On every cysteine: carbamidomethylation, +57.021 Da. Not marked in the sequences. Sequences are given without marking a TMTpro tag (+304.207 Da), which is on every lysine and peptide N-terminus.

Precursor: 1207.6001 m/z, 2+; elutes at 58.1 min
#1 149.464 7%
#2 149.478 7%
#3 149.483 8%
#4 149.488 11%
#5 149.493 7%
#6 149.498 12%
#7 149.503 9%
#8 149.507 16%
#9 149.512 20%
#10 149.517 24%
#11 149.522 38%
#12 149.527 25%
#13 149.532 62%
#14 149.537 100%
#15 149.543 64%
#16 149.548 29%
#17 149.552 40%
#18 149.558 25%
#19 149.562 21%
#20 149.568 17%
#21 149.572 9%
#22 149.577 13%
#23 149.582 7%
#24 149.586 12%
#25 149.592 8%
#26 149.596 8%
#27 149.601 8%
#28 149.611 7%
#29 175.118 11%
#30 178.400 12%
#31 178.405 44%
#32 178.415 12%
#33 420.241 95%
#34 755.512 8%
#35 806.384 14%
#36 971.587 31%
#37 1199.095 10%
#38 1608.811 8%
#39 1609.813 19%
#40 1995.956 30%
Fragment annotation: 175.118 = y1 +R; 755.512 = y6; 971.587 = y8 +SE; 1608.811 = y13; 420.241 = b1 +D; 806.384 = b5; 1199.095 = precursor-NH3²⁺
Match: DPSSDTYEEDSELLLQIR (90%)
PTMs: only the fixed ones | Elemental formula: C97[13C]7H165N23[15N]2O40 | Calculated monoisotopic mass: 2413.1821 Da | Precursor mass error: +1.5 ppm | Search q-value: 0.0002 | Organism: Homo sapiens | Residues the ladder does not order: P2-D5, T6-D10, S11-E12, L13-I17

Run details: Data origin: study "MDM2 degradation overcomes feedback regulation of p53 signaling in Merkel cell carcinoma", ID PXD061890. The sample is from Homo sapiens. Peptides were generated by digestion with trypsin. Fragmentation by HCD; spectra measured on Orbitrap Fusion Lumos.